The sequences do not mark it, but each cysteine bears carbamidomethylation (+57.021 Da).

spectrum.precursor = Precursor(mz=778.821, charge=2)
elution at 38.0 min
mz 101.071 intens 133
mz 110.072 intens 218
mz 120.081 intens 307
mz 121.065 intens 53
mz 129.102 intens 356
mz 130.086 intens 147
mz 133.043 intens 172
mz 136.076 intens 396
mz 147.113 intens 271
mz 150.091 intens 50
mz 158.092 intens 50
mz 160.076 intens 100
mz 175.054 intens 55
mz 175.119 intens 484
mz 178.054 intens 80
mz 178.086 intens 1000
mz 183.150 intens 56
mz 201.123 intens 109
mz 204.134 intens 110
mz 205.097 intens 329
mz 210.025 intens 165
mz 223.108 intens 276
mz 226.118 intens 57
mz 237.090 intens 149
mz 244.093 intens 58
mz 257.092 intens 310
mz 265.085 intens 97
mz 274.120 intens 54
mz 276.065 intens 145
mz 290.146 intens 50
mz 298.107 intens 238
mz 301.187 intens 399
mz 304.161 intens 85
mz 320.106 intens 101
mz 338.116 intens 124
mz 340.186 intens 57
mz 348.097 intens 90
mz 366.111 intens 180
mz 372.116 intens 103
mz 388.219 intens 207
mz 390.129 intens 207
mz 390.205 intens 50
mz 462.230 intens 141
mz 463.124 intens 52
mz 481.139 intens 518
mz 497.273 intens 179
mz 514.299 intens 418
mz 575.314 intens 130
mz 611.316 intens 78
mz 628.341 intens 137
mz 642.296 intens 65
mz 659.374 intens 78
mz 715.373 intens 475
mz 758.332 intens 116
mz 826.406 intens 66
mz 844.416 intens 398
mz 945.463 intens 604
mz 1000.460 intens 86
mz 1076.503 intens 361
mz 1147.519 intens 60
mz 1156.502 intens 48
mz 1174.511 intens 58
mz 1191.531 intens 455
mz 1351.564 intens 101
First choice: (ac)-YCDMTESNPLER (prob. 0.99)
Mods: acetylation on the N-terminus
Molecular formula: C63H97N17O25S2
Calculated monoisotopic mass: 1555.6283 Da
Share of listed intensity explained: 54%
Organism: Homo sapiens
Observed mass: 1555.627 Da
Peak labels:
mz 101.071 intens 133 <none>
mz 110.072 intens 218 <none>
mz 120.081 intens 307 <none>
mz 121.065 intens 53 <none>
mz 129.102 intens 356 <none>
mz 130.086 intens 147 <none>
mz 133.043 intens 172 <immonium C(cam)>
mz 136.076 intens 396 <immonium Y>
mz 147.113 intens 271 <none>
mz 150.091 intens 50 <none>
mz 158.092 intens 50 <y1-17>
mz 160.076 intens 100 <none>
mz 175.054 intens 55 <none>
mz 175.119 intens 484 <y1>
mz 178.054 intens 80 <none>
mz 178.086 intens 1000 <a1>
mz 183.150 intens 56 <none>
mz 201.123 intens 109 <none>
mz 204.134 intens 110 <none>
mz 205.097 intens 329 <none>
mz 210.025 intens 165 <none>
mz 223.108 intens 276 <none>
mz 226.118 intens 57 <none>
mz 237.090 intens 149 <none>
mz 244.093 intens 58 <none>
mz 257.092 intens 310 <none>
mz 265.085 intens 97 <none>
mz 274.120 intens 54 <none>
mz 276.065 intens 145 <int. CD>
mz 290.146 intens 50 <none>
mz 298.107 intens 238 <none>
mz 301.187 intens 399 <none>
mz 304.161 intens 85 <y2>
mz 320.106 intens 101 <none>
mz 338.116 intens 124 <a2>
mz 340.186 intens 57 <int. PLE>
mz 348.097 intens 90 <none>
mz 366.111 intens 180 <b2>
mz 372.116 intens 103 <none>
mz 388.219 intens 207 <none>
mz 390.129 intens 207 <none>
mz 390.205 intens 50 <none>
mz 462.230 intens 141 <none>
mz 463.124 intens 52 <b3-18>
mz 481.139 intens 518 <b3>
mz 497.273 intens 179 <y4-17>
mz 514.299 intens 418 <y4>
mz 575.314 intens 130 <none>
mz 611.316 intens 78 <y5-17>
mz 628.341 intens 137 <y5>
mz 642.296 intens 65 <none>
mz 659.374 intens 78 <none>
mz 715.373 intens 475 <y6>
mz 758.332 intens 116 <none>
mz 826.406 intens 66 <y7-18>
mz 844.416 intens 398 <y7>
mz 945.463 intens 604 <y8>
mz 1000.460 intens 86 <none>
mz 1076.503 intens 361 <y9>
mz 1147.519 intens 60 <none>
mz 1156.502 intens 48 <none>
mz 1174.511 intens 58 <y10-17>
mz 1191.531 intens 455 <y10>
mz 1351.564 intens 101 <y11>

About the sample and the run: The sample material stems from Homo sapiens. Sample conditions: material: ejaculated spermatozoa. Enzyme: trypsin. Acquired with HCD fragmentation.